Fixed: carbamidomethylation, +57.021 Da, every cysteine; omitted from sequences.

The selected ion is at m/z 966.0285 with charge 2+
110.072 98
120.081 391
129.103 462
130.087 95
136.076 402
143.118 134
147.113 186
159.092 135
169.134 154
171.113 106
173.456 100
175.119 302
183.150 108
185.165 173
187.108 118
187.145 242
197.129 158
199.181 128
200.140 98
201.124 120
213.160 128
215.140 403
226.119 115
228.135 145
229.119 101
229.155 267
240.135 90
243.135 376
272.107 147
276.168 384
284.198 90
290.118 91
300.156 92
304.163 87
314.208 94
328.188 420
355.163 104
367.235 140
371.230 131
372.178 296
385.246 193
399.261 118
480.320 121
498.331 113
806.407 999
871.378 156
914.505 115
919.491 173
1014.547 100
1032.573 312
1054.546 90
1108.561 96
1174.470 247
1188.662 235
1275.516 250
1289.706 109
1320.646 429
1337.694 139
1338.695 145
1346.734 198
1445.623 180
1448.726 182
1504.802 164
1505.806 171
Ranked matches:
1) VLDVGTGTGVLIPYLEER, confident, 99%
Mods: none | Chemical formula: C87H143N21O28 | Error: +0.7 ppm | Cleavages seen: 11 of 17 | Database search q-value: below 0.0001 | Observed mass: 1930.042 Da
Identified fragments:
- immonium Y, 136.076
- y1, 175.119
- a2, 185.165
- b2, 213.160
- y2, 304.163
- b3, 328.188
- internal TGVL, 371.230
- internal LEE, 372.178
- y6, 806.407
- y7, 919.491
- y8, 1032.573
- y10, 1188.662
- y11, 1289.706
- y12, 1346.734
- y14, 1504.802
- y14+i, 1505.806

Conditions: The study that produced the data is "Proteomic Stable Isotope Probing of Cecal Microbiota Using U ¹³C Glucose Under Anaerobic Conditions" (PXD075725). The peptides come from proteins digested with trypsin. Recorded with HCD fragmentation (instrument: Orbitrap Fusion Lumos).